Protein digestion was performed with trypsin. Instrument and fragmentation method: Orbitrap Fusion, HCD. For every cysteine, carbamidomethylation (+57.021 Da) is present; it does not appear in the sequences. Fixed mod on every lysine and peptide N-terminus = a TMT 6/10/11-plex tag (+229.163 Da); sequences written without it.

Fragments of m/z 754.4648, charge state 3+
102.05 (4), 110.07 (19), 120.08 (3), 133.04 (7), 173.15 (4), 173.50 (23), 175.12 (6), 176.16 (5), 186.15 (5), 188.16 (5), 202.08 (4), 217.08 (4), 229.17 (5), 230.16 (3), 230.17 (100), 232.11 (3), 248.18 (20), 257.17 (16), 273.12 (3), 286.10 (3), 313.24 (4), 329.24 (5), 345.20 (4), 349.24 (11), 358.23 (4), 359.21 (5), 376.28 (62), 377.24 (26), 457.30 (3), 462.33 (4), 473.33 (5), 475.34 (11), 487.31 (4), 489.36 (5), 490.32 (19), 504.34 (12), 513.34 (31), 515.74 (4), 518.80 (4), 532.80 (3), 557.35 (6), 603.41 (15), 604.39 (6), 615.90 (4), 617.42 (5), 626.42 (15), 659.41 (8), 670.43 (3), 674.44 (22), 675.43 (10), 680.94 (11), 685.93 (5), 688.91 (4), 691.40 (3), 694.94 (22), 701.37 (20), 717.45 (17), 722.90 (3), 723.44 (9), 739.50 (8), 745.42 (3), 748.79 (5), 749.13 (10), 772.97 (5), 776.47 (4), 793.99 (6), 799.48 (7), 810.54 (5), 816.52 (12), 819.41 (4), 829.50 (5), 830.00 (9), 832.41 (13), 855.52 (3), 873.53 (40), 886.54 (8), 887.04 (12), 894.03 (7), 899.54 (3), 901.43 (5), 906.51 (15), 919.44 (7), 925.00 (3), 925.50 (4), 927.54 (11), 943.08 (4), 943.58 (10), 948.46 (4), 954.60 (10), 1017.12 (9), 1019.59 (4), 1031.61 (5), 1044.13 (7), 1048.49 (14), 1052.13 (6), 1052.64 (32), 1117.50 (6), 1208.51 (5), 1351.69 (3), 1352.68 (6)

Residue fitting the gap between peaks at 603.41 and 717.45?
They sit 114.04 apart, and that matches asparagine (N) (residue mass 114.04).

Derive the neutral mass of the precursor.
2260.373 Da, found by subtracting 1.00728 from the m/z and multiplying the difference by 3.

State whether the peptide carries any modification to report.
The answer is no.

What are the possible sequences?
FILNVQSKPTAEVK
Match confidence: confident
Lower-ranked matches: -

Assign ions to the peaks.
  230.17 intact tag
  376.28 y1
  873.53 y6
  377.24 b1
  694.94 b8²⁺
  490.32 b2
  717.45 b4
  603.41 b3
  816.52 b5
  887.04 y12²⁺ iso1
  349.24 a1
  475.34 y2
  749.13 parent-NH3³⁺ iso1
  943.58 y13²⁺ iso1
  830.00 y11²⁺
  723.44 y9²⁺
  659.41 y8²⁺
  886.54 y12²⁺
  894.03 b12²⁺
  604.39 y3
  793.99 b10²⁺
  685.93 b8-H2O²⁺
  829.50 b11²⁺
  1031.61 b7
  772.97 y10²⁺
  748.79 parent-NH3³⁺
  943.08 y13²⁺
  776.47 y5
  462.33 a2
  615.90 y7²⁺
  102.05 immonium E
  120.08 immonium F
  855.52 y6-H2O

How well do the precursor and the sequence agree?
Computed m/z 754.4661, giving -1.7 ppm error.

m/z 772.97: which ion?
The peak at m/z 772.97 is assigned to y10²⁺, which represents the last 10 residues (VQSKPTAEVK), charge 2+.